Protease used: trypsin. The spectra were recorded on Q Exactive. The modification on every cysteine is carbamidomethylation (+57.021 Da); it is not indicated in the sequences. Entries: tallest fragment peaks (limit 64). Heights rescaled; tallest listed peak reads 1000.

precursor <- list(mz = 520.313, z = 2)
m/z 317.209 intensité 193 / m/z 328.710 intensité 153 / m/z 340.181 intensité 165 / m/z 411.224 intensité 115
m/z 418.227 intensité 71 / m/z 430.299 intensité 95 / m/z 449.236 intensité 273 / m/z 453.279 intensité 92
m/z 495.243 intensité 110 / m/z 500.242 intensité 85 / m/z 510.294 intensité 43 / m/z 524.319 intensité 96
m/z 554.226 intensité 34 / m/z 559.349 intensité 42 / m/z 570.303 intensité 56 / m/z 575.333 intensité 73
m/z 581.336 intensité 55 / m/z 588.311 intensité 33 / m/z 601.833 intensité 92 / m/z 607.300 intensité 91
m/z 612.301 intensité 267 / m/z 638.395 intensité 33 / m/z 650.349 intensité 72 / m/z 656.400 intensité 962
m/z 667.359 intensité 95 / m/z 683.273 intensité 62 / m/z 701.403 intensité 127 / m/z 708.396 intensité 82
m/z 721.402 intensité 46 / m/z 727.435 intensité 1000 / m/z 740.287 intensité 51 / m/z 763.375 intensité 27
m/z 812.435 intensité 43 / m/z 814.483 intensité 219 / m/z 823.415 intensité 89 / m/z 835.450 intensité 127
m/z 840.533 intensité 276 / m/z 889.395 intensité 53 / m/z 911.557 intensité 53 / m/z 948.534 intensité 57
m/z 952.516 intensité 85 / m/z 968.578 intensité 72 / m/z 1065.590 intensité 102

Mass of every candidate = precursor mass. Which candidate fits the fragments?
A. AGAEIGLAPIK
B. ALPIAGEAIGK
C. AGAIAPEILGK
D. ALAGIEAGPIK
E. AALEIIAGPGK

C
For the b and y ions, the match counts are 3 for A, 1 for B, 6 for C, 2 for D and 1 for E.

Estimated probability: 99%
What each peak is:
430.30 y4
559.35 y5
656.40 y6
727.44 y7
911.56 y9
968.58 y10
638.40 y6-H2O
411.22 int IAPE
510.29 int PEILG